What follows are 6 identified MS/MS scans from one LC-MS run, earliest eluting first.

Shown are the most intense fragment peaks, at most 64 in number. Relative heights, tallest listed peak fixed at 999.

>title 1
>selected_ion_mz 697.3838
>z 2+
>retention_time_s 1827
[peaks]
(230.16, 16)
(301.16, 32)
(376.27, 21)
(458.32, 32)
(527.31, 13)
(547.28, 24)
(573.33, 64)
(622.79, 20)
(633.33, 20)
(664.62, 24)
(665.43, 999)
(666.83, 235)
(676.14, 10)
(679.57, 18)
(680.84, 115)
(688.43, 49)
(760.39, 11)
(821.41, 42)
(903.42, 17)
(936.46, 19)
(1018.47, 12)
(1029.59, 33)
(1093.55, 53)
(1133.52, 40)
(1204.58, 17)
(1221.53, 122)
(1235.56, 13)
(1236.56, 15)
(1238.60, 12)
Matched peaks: [(376.27, "y1 +K[TMT6plex]"), (1093.55, "y7"), (547.28, "y7²⁺"), (301.16, "b1 +[TMT6plex]-A"), (527.31, "b3 +PE"), (1018.47, "b7"), (688.43, "precursor-H2O²⁺")]
Suggested sequence: [TMT6plex]-APEC[Carbamidomethyl]M[Oxidation]ALK[TMT6plex]
ID confidence: high

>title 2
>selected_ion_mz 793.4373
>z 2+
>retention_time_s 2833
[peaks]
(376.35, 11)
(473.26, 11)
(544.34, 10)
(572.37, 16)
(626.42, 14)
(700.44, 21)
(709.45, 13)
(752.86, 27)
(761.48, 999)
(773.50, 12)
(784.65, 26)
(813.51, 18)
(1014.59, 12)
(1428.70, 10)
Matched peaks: [(376.35, "y1 +K[TMT6plex]"), (626.42, "y3 +SY"), (1014.59, "y6 +QLM[Oxidation]"), (473.26, "b2 +[TMT6plex]-EN"), (572.37, "b3 +V"), (700.44, "b4 +Q"), (813.51, "b5 +L"), (544.34, "a3"), (784.65, "precursor-H2O²⁺")]
Suggested sequence: [TMT6plex]-ENVQLM[Oxidation]SYK[TMT6plex]
ID confidence: high

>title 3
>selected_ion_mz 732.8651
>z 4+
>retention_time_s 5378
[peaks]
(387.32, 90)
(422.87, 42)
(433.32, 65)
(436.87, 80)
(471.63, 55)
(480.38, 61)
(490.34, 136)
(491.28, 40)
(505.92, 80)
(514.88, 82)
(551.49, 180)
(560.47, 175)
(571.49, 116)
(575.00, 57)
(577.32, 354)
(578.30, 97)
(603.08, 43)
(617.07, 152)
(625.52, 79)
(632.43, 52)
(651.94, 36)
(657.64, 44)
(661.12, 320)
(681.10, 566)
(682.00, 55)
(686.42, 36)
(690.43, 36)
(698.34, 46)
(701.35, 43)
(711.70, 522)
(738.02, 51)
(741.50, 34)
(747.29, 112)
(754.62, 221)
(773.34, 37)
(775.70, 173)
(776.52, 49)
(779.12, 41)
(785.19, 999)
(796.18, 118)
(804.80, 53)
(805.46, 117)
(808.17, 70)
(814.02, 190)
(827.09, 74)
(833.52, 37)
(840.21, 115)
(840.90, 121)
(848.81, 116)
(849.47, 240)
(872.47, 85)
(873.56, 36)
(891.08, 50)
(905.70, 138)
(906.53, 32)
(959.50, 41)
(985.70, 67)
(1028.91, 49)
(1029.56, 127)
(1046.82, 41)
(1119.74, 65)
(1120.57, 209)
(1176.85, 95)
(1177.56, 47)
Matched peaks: [(433.32, "y2 +GK[TMT6plex]"), (490.34, "y3 +G"), (577.32, "y4 +S"), (690.43, "y5 +I"), (661.12, "y11²⁺"), (711.70, "y12²⁺ +T"), (785.19, "y13²⁺ +F"), (905.70, "y15²⁺ +LQ"), (985.70, "y16²⁺ +C[Carbamidomethyl]"), (1028.91, "y17²⁺ +S"), (773.34, "b4"), (387.32, "b4²⁺"), (872.47, "b5 +V"), (436.87, "b5²⁺"), (959.50, "b6 +S"), (480.38, "b6²⁺"), (617.07, "b8²⁺ +C[Carbamidomethyl]L"), (681.10, "b9²⁺ +Q"), (754.62, "b10²⁺ +F"), (833.52, "b12²⁺ +TG"), (891.08, "b13²⁺ +D"), (747.29, "b17³⁺"), (1176.85, "b18²⁺ +I"), (814.02, "b19³⁺ +S"), (848.81, "y14²⁺ or y21-H2O³⁺"), (491.28, "y3 13C"), (578.30, "y4 13C"), (873.56, "b5 13C")]
Suggested sequence: [TMT6plex]-HYQDVSC[Carbamidomethyl]LQFTGDSSHFISGGK[TMT6plex]
ID confidence: very high

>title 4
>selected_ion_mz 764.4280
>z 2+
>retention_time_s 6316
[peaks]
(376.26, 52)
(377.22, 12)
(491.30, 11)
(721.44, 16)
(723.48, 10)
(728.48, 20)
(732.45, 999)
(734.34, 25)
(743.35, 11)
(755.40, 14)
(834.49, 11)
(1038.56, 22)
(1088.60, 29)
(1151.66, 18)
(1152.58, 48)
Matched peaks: [(376.26, "y1 +K[TMT6plex]"), (491.30, "y2 +D"), (1038.56, "y7"), (1152.58, "b8")]
Suggested sequence: [TMT6plex]-M[Oxidation]IGFLTEDK[TMT6plex]
ID confidence: high

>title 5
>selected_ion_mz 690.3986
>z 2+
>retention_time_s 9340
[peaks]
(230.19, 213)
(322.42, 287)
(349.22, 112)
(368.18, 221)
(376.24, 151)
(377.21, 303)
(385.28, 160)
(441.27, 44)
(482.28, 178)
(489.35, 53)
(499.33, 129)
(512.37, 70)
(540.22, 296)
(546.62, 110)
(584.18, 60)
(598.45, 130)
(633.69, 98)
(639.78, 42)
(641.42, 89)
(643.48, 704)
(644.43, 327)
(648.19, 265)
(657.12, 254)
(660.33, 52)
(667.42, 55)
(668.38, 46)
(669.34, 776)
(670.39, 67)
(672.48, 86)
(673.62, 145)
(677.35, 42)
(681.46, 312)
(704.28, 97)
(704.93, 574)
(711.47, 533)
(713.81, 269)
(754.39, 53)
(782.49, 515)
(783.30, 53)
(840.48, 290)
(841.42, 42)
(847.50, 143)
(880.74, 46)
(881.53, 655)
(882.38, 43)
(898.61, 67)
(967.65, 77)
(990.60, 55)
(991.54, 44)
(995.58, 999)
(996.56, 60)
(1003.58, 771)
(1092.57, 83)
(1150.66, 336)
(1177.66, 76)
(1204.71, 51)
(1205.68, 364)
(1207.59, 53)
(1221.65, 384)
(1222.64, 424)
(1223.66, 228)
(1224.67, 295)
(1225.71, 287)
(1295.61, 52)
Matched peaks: [(385.28, "y3 +PLR"), (499.33, "y4 +N"), (598.45, "y5 +V"), (711.47, "y6 +L"), (840.48, "y7 +E"), (1003.58, "y8 +Y"), (377.21, "b1 +[TMT6plex]-F"), (540.22, "b2 +Y"), (669.34, "b3 +E"), (782.49, "b4 +L"), (881.53, "b5 +V"), (995.58, "b6 +N"), (1092.57, "b7 +P"), (1205.68, "b8 +L"), (368.18, "y3-NH3"), (482.28, "y4-NH3"), (349.22, "a1"), (512.37, "a2"), (641.42, "a3"), (754.39, "a4"), (967.65, "a6"), (1177.66, "a8"), (681.46, "precursor-H2O²⁺"), (670.39, "b3 13C"), (783.30, "b4 13C"), (841.42, "y7 13C"), (882.38, "b5 13C"), (996.56, "b6 13C")]
Suggested sequence: [TMT6plex]-FYELVNPLR
ID confidence: very high

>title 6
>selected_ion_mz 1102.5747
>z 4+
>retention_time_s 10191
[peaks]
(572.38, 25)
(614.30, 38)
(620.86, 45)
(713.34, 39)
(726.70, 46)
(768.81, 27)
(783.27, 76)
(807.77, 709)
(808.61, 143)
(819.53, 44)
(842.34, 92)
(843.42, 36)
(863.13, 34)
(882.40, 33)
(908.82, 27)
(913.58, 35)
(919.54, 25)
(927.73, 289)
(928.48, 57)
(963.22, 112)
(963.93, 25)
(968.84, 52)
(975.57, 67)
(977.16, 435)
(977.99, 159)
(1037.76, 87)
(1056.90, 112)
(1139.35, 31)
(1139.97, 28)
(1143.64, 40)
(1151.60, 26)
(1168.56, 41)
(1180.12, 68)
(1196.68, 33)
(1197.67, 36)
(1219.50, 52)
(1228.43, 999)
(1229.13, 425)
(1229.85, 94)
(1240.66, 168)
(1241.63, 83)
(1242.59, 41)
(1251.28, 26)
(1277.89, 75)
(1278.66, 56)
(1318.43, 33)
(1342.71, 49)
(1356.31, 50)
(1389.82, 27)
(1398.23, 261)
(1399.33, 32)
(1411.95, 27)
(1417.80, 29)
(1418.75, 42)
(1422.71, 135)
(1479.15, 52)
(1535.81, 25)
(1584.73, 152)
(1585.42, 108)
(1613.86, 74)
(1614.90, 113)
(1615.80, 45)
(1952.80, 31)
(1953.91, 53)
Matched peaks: [(1143.64, "y9"), (572.38, "y9²⁺"), (1613.86, "y13"), (807.77, "y13²⁺"), (1228.43, "y21²⁺"), (1277.89, "y22²⁺ +V"), (1422.71, "y24²⁺ +C[Carbamidomethyl]E"), (1535.81, "y26²⁺ +NL"), (1584.73, "y27²⁺ +P"), (1056.90, "y27³⁺"), (975.57, "b7"), (1240.66, "b9 +QH"), (620.86, "b9²⁺"), (863.13, "b13²⁺"), (927.73, "b14²⁺ +E"), (1952.80, "b15 +V"), (977.16, "b15²⁺"), (1241.63, "b9 13C")]
Suggested sequence: [TMT6plex]-LLTTSTEQHPNLC[Carbamidomethyl]EVPGVEEQSDPLFIGGPRPTMAK[TMT6plex]
ID confidence: high

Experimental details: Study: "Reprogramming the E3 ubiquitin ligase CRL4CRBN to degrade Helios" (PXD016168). Species of origin: Homo sapiens. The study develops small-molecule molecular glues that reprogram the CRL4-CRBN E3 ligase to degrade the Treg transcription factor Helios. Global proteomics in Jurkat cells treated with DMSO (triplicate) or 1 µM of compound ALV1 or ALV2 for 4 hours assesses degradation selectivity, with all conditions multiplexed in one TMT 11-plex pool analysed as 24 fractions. Recorded for this sample: run type: fraction series; strain: Jurkat; material: cells; health: T-cell acute lymphoblastic leukemia cell line; time: 4 hours; tmt channels: vehicle (DMSO) x3, ALV1 1 µM, ALV2 1 µM; fraction: 3. Protease for the digest: trypsin. Fragmentation: CID; instrument: Orbitrap Fusion Lumos. Expect fragment mass errors of up to 0.5 m/z.